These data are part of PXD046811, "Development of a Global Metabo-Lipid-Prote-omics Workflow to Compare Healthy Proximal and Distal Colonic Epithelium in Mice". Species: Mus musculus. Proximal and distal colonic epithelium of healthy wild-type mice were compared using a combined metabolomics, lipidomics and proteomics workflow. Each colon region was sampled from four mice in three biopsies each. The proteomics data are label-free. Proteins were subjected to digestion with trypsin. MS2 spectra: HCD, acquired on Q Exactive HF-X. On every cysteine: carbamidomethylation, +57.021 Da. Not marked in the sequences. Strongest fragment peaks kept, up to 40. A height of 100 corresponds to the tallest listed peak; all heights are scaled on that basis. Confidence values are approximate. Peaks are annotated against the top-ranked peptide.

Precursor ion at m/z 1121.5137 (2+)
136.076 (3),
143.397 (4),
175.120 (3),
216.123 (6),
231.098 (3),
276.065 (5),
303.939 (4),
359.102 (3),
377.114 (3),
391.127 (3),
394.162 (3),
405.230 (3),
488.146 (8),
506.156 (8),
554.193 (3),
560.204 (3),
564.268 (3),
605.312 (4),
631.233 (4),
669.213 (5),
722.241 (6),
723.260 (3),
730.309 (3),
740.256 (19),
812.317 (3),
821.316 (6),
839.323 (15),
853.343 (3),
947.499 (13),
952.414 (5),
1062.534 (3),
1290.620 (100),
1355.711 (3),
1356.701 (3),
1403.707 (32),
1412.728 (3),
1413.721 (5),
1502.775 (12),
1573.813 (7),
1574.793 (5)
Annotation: 175.120 = y1 | 405.230 = y3 | 605.312 = y5 | 947.499 = y9 | 1062.534 = y10 | 1290.620 = y12 | 1403.707 = y13 | 1502.775 = y14 | 1573.813 = y15 | 276.065 = b2 | 377.114 = b3 | 506.156 = b4 | 669.213 = b5 | 740.256 = b6 | 839.323 = b7 | 952.414 = b8 | 359.102 = b3-H2O | 488.146 = b4-H2O | 722.241 = b6-H2O | 821.316 = b7-H2O | 231.098 = internal-TE | 391.127 = internal-CTE | 394.162 = internal-TEY | 554.193 = internal-CTEY | 136.076 = immonium Y
Plausible peptides:
- DCTEYAVLPMDGATLAEVMR (confident)
Chemical formula: C94H152N24O33S3 | Calculated monoisotopic mass: 2241.0116 Da | Precursor error: +0.6 ppm | Share of listed intensity explained: 84% | Bonds covered: 12 of 19 | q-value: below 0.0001 | Taxon: Mus musculus | Order not fixed by the main ion series: D1-C2, P9-M10, G12-L15, A16-E17, V18-M19